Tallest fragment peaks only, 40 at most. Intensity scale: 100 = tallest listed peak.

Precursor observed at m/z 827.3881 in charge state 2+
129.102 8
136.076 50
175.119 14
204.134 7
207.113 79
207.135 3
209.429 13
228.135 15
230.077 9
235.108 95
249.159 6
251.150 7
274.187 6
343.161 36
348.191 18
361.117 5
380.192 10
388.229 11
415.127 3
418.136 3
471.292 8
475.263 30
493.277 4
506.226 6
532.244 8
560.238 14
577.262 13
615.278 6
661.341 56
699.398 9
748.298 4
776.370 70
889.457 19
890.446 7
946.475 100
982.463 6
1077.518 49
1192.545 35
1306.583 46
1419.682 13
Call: AYLNDMGIDWSNVR
ID confidence: 99%
Precursor error: -0.0 ppm
Matched intensity: 88%
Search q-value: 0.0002
Observed mass: 1652.762 Da
Peak identities: [(136.08, "imm. Y"), (175.12, "y1"), (207.11, "a2"), (228.14, "LN internal"), (230.08, "ND internal"), (235.11, "b2"), (274.19, "y2"), (343.16, "LND internal"), (348.19, "b3"), (361.12, "NDM internal"), (388.23, "y3"), (475.26, "y4"), (506.23, "YLND internal"), (560.24, "b5-NH3"), (577.26, "b5"), (661.34, "y5"), (748.30, "b7-NH3"), (776.37, "y6"), (889.46, "y7"), (946.48, "y8"), (1077.52, "y9"), (1192.55, "y10"), (1306.58, "y11"), (1419.68, "y12")]

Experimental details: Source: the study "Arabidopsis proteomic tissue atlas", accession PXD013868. The sample analysed here came from Arabidopsis thaliana. Conditions of this sample: strain: Columbia-0; genotype: wild type. The peptides result from digestion with trypsin. Fragment spectra were generated by HCD and measured on Q Exactive HF.